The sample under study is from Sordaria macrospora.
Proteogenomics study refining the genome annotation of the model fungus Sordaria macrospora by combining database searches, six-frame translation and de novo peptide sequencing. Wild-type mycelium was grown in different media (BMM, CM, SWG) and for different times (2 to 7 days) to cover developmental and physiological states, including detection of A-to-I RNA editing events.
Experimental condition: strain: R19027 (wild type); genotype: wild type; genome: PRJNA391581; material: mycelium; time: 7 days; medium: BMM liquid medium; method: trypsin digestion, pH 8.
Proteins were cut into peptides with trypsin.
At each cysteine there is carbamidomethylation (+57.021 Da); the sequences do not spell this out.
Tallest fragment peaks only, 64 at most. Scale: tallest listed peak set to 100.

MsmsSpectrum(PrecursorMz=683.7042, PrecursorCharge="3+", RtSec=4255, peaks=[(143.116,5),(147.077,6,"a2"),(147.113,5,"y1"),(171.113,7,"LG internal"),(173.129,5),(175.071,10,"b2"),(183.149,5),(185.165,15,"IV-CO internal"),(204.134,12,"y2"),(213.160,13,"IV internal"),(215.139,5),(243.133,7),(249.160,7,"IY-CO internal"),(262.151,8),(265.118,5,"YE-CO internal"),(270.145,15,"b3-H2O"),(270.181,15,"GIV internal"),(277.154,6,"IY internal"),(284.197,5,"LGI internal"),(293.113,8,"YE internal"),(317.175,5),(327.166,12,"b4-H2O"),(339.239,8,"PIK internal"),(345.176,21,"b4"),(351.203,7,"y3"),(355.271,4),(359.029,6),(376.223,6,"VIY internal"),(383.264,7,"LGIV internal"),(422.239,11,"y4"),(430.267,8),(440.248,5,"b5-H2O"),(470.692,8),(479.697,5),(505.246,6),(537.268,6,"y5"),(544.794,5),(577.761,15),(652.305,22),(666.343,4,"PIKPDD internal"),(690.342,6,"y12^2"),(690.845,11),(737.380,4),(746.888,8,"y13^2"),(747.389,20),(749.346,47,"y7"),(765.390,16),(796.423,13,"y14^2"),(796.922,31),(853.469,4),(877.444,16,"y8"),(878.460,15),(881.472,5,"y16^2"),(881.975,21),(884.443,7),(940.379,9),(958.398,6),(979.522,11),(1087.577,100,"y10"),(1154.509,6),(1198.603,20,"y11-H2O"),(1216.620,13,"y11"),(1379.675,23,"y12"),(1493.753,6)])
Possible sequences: {"SSLGIVIYEPIKPDDAFGK": "high, 99%"}
Mods: none
Chemical formula: C95H149N21O29
Explained intensity: 62%
Backbone bonds with an ion: 15 of 18
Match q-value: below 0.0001
Protein: Leucine carboxyl methyltransferase 1 (SMACR_01830, A0A8S9A774)
Observed mass: 2048.091 Da